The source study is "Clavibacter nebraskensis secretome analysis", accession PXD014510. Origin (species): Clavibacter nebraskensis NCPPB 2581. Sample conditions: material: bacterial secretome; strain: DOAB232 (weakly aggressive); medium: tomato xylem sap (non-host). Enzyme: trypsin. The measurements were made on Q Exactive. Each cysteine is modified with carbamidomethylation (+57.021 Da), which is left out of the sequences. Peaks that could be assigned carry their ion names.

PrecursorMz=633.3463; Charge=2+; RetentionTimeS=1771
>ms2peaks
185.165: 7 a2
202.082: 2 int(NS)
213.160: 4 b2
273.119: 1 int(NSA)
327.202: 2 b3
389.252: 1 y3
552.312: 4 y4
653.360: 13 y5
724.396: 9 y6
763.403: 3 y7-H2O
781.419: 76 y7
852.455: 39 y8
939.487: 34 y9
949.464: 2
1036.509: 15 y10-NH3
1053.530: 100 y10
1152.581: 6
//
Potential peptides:
#1 IVNSAGATYTIR - 99%
Chemical formula: C55H92N16O18
Matched intensity: 97%
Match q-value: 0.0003
Source protein: Endoglucanase (cel, A0AAI9EL30)
Precursor neutral mass: 1264.678 Da